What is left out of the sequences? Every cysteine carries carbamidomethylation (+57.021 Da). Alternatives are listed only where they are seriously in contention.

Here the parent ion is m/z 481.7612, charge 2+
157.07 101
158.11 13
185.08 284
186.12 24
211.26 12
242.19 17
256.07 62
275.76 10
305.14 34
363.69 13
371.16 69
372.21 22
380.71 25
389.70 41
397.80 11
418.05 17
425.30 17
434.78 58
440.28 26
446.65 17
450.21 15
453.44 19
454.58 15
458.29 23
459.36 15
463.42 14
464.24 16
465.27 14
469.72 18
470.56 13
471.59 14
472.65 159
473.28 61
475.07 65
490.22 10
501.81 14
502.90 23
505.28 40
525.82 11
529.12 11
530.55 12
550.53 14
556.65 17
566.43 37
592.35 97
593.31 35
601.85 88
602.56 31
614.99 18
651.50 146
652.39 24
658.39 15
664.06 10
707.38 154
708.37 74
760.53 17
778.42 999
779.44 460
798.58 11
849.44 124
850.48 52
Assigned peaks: 305.14 (y3), 505.28 (y5), 592.35 (y6), 707.38 (y7), 778.42 (y8), 389.70 (y8++), 849.44 (y9), 185.08 (b2), 256.07 (b3), 371.16 (b4), 458.29 (b5), 380.71 (y8-H2O++), 440.28 (b5-H2O), 157.07 (a2), 472.65 (prec-H2O++), 372.21 (b4 iso1), 593.31 (y6 iso1), 708.37 (y7 iso1), 779.44 (y8 iso1), 850.48 (y9 iso1)
Rank 1: LAADSSLGTK (confidence 0.99)
Modifications: none | Elemental formula: C40H71N11O16 | Error: -0.2 ppm | Matched intensity: 74% | Bond coverage: 6 of 9 | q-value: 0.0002 | Species: Chlamydomonas reinhardtii | Order not fixed by the main ion series: S6-L7, G8-K10

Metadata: Species sampled: Chlamydomonas reinhardtii. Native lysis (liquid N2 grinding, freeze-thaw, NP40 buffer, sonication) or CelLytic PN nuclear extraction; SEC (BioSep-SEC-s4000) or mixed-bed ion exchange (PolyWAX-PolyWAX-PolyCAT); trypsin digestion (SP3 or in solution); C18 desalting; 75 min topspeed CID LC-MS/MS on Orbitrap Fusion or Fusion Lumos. Experimental condition: run type: fraction series; strain: UTEX 2337 (cell wall-less); material: whole cells; extract: nuclear extract (CelLytic PN kit); method: size exclusion fractionation (BioSep-SEC-s4000), Orbitrap Fusion; fraction: 27. Protein cleavage by trypsin. MS2 resolution: low (0.5 m/z tolerance).